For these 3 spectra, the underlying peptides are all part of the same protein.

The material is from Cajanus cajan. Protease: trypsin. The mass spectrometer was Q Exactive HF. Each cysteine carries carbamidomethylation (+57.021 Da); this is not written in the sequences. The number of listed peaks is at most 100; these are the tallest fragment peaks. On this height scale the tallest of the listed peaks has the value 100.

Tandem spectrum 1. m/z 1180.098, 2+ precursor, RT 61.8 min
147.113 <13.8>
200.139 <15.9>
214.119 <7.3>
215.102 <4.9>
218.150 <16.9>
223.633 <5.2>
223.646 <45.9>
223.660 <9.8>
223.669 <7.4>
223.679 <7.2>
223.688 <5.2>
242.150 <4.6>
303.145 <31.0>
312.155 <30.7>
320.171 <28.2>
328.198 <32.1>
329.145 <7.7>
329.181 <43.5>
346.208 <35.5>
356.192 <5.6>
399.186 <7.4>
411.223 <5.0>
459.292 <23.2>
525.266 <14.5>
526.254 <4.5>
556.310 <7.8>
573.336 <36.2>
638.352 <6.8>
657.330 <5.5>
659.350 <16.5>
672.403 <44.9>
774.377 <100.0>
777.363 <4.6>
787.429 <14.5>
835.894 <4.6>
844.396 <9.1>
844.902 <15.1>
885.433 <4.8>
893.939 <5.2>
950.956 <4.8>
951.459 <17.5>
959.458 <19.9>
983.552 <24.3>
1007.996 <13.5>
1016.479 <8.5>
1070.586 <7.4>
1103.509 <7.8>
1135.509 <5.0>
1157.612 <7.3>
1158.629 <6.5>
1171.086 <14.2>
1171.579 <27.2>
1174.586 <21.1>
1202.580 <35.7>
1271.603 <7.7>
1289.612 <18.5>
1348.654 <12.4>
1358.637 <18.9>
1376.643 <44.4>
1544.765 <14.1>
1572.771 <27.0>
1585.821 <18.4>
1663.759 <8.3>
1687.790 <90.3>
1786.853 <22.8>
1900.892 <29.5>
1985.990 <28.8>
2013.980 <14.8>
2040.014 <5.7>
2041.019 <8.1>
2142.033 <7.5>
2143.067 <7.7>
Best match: YRPIEDGQGSVSSPVDVNIQAK
Conf.: very high, 99%
Lower-ranked matches: none close
Peak labels: 147.11: y1; 200.14: y2-H2O; 214.12: VN internal; 215.10: VD internal; 218.15: y2; 242.15: IQ internal; 303.15: b2-NH3; 312.16: PVD internal; 320.17: b2; 328.20: y3-H2O; 329.15: DVN internal; 329.18: y3-NH3; 346.21: y3; 356.19: NIQ internal; 399.19: SPVD internal; 411.22: PVDV internal; 459.29: y4; 525.27: PVDVN internal; 556.31: y5-NH3; 573.34: y5; 638.35: PVDVNI internal; 659.35: b5; 672.40: y6; 774.38: b6; 787.43: y7; 844.40: b16++; 844.90: b16++ isotope; 893.94: b17++; 950.96: b18++; 959.46: b8; 983.55: y9; 1016.48: b9; 1070.59: y10; 1103.51: b10; 1157.61: y11; 1171.09: precursor-H2O++; 1171.58: precursor-NH3++; 1174.59: a11; 1202.58: b11; 1271.60: b12-H2O; 1289.61: b12; 1348.65: a13; 1358.64: b13-H2O; 1376.64: b13; 1544.77: a15; 1572.77: b15; 1585.82: y16; 1687.79: b16; 1786.85: b17; 1900.89: b18; 1985.99: a19; 2013.98: b19; 2040.01: y20; 2041.02: y20 isotope; 2142.03: b20

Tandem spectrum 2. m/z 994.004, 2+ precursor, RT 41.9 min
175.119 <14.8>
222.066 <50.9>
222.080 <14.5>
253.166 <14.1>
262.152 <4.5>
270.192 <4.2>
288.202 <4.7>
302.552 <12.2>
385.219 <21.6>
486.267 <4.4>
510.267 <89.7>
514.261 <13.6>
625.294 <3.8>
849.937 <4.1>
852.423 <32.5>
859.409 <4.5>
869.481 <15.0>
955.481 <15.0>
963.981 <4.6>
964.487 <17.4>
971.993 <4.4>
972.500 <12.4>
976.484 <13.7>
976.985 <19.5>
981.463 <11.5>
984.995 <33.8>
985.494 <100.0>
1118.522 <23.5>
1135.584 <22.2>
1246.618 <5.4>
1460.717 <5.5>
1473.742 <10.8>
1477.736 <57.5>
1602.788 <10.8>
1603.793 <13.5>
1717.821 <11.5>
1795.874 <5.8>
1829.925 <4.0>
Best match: LRDEINKHEGGLDTFSR
Conf.: very high, 99%
Lower-ranked matches: none close
Peak labels: 175.12: y1; 253.17: b2-NH3; 262.15: y2; 270.19: b2; 385.22: b3; 486.27: a4; 510.27: y4; 514.26: b4; 625.29: y5; 852.42: y8; 859.41: y15++; 869.48: b7; 981.46: y9; 985.00: precursor-H2O++; 985.49: precursor-NH3++; 1118.52: y10; 1135.58: b9; 1246.62: y11; 1460.72: b13-NH3; 1473.74: y13; 1477.74: b13; 1602.79: y14; 1603.79: y14 isotope; 1717.82: y15; 1795.87: b16-NH3

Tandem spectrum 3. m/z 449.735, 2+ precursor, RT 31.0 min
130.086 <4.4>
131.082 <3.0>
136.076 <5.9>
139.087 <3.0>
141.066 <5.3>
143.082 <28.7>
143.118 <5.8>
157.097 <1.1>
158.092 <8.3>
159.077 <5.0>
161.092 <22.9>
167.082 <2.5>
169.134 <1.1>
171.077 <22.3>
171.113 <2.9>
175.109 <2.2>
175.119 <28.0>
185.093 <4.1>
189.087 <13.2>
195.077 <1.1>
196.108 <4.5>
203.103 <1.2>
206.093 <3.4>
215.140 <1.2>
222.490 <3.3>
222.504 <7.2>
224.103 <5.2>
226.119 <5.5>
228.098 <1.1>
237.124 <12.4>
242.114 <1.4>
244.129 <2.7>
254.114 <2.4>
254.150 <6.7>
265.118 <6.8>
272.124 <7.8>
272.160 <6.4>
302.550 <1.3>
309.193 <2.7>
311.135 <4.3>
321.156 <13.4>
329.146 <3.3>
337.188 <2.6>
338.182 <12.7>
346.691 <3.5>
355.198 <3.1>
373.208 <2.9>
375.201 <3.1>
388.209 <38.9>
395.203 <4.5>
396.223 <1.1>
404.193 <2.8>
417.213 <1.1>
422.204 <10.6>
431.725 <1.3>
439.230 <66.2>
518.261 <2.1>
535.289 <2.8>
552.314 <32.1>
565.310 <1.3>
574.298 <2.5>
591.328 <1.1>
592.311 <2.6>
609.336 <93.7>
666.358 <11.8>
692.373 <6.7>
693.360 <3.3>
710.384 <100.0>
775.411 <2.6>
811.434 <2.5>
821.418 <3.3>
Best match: STTGITYR
Conf.: very high, 99%
Lower-ranked matches: none close
Peak labels: 131.08: TG-CO internal; 136.08: Imm-Y; 141.07: TG-H2O internal; 143.12: GI-CO internal; 158.09: y1-NH3; 159.08: TG internal; 161.09: a2; 171.08: b2-H2O; 171.11: GI internal; 175.11: TT-CO internal; 175.12: y1; 185.09: TT-H2O internal; 189.09: b2; 203.10: TT internal; 215.14: IT internal; 237.12: TY-CO internal; 254.15: TGI-H2O internal; 265.12: TY internal; 272.12: b3-H2O; 272.16: TGI internal; 321.16: y2-NH3; 329.15: b4-H2O; 338.18: y2; 346.69: y6-H2O++; 373.21: TTGI internal; 422.20: y3-NH3; 439.23: y3; 535.29: y4-NH3; 552.31: y4; 591.33: y5-H2O; 592.31: y5-NH3; 609.34: y5; 692.37: y6-H2O; 693.36: y6-NH3; 710.38: y6; 811.43: y7

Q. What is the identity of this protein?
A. Glycoside hydrolase family 13 N-terminal domain-containing protein (KK1_010330, A0A151TVK3).

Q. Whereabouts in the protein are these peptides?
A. YRPIEDGQGSVSSPVDVNIQAK (114-135), LRDEINKHEGGLDTFSR (190-206), STTGITYR (216-223).

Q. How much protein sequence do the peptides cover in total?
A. Coverage = 47/323 residues = 15%.